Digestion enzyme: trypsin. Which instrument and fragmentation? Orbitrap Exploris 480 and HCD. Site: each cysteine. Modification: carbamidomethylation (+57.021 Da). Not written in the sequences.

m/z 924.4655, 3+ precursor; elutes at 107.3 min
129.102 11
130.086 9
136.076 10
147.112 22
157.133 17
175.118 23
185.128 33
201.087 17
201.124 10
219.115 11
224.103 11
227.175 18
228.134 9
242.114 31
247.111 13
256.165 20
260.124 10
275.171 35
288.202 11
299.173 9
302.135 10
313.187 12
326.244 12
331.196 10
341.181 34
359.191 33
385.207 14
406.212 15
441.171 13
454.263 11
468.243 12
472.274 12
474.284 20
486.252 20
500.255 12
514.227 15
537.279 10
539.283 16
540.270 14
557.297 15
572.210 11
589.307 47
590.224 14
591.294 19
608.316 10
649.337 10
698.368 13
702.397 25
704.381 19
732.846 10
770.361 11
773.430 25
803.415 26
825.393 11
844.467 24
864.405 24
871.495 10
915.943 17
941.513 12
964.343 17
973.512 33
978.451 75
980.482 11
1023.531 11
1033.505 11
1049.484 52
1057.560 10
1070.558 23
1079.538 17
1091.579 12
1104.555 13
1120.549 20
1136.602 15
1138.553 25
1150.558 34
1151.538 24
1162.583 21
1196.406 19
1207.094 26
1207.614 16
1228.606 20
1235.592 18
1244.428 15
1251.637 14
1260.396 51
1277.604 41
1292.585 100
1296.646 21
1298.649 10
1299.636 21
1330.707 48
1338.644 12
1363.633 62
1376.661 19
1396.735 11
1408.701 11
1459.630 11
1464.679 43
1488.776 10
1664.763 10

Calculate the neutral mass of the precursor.
It comes to 2770.375 Da, via (m/z − 1.00728) × 3.

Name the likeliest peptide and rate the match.
GTTVIGNAAREPEVVDLANCLNAMGAK (very high)

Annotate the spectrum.
mz,ion
129.102,y1-H2O
130.086,y1-NH3
147.112,y1
201.124,y2-NH3
242.114,b3-H2O
260.124,b3
275.171,y3
299.173,internal LAN
331.196,a4
341.181,b4-H2O
359.191,b4
406.212,y4
454.263,b5-H2O
472.274,b5
591.294,y6
698.368,b14 2+
704.381,y7
864.405,y8
915.943,y17 2+
941.513,b10
978.451,y9
1049.484,y10
1070.558,b11
1150.558,y22 2+
1162.583,y11
1207.094,y23 2+
1277.604,y12
1296.646,b13
1298.649,y25-NH3 2+
1376.661,y13
Further peaks fit a co-eluting peptide: ALAETAGDM[Oxidation]EAAIDWLR, 2+, precursor 924.94. Ions: y1 175.118, b2 185.128, b3 256.165, y2 288.202, b4 385.207, y3 474.284, b5 486.252, y4 589.307, y5 702.397, y6 773.430, y7 844.467, y8 973.512, y9 1120.549, y11 1292.585, y12 1363.633, y13 1464.679, y15 1664.763